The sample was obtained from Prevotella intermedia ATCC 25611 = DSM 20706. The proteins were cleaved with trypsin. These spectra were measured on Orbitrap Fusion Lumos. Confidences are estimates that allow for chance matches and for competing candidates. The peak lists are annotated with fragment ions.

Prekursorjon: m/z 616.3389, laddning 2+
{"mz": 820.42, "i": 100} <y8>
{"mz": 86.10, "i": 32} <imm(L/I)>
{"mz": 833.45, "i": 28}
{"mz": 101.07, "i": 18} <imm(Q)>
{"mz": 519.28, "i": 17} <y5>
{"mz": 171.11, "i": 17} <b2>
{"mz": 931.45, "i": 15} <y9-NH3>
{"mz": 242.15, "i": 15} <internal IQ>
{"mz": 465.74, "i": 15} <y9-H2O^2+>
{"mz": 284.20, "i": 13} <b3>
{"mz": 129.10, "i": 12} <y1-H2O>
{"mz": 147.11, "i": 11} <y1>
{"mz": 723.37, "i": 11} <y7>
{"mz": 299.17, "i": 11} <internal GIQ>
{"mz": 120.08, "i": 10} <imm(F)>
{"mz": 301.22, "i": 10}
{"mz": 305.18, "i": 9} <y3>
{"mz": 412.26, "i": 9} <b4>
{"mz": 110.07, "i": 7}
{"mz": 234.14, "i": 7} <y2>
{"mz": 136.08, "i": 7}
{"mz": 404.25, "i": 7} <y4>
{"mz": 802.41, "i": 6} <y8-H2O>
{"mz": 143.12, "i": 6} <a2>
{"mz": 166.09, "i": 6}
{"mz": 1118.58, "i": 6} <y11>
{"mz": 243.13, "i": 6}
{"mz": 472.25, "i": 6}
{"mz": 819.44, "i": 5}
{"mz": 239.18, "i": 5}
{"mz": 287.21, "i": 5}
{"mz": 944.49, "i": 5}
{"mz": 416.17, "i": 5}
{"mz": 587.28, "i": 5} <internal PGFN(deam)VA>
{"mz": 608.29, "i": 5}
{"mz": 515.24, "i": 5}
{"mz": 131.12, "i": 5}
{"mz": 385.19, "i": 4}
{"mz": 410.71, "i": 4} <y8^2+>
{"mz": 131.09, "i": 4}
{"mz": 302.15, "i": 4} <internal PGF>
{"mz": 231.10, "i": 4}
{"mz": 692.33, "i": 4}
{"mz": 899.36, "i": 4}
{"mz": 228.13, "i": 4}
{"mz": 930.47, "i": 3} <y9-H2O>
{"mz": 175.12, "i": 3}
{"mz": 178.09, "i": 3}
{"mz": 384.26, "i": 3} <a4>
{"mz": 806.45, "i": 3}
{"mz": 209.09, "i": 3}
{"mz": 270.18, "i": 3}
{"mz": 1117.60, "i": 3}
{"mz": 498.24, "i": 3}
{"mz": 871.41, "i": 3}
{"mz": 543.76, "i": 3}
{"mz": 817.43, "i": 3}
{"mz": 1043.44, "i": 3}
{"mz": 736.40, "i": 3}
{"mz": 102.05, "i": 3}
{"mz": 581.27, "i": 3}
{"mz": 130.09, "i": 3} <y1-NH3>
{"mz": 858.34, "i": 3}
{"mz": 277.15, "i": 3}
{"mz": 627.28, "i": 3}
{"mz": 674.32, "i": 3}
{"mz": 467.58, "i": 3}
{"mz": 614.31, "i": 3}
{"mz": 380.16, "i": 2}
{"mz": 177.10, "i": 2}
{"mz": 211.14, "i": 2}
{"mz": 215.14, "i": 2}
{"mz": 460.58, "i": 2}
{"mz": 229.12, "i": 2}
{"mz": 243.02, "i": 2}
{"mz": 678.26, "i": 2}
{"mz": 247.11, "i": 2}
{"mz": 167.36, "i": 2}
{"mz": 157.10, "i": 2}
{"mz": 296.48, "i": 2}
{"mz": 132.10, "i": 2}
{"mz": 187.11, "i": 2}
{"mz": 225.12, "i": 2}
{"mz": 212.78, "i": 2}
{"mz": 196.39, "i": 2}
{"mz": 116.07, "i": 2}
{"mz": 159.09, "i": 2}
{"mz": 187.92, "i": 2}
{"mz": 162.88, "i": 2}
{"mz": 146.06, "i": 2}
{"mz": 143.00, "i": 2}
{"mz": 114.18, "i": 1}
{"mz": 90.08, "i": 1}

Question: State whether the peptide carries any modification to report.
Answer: Yes. Modification(s): deamidation on N8.

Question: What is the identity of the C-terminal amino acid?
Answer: Lysine, i.e. K.

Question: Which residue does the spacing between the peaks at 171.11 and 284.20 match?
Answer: A residue mass of 113.08, that of leucine or isoleucine (L/I), matches the observed gap of 113.09.

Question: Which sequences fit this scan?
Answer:
1) LGIQPGFN(deam)VASK (confidence 99%)